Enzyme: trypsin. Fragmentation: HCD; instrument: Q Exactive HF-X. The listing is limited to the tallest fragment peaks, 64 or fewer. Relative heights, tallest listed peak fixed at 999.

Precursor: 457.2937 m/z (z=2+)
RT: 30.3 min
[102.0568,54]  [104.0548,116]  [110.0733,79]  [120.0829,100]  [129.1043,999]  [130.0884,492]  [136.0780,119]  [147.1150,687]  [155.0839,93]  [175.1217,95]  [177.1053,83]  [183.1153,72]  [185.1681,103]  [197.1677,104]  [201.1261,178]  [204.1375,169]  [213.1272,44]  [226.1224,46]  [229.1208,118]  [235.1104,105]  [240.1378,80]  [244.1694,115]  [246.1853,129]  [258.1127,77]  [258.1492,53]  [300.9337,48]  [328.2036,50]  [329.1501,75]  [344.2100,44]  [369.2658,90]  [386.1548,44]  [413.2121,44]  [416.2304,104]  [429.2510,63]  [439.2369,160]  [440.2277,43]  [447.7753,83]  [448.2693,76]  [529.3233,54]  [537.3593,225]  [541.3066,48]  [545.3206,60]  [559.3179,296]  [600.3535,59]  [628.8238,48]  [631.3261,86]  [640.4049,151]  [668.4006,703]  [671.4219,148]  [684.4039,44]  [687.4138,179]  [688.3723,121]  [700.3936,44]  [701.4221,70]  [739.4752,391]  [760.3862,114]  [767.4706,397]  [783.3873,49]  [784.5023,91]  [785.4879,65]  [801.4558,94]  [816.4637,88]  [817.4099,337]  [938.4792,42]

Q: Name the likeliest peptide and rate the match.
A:
- VIRPAMVK (99%)

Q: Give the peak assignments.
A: 129.1043 y1-H2O, 668.4006 b6, 147.1150 y1, 130.0884 y1-NH3, 767.4706 b7, 739.4752 a7, 537.3593 b5, 640.4049 a6, 246.1853 y2, 104.0548 immonium M, 185.1681 a2, 369.2658 b3, 448.2693 y4, 701.4221 y6, 545.3206 y5

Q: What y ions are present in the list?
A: y1, y2, y4, y5 and y6.

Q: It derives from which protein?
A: Protein GrpE (grpE, A0A1D2LDY7, Brochothrix thermosphacta), residues 179 to 186.

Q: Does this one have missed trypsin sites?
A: No site was missed.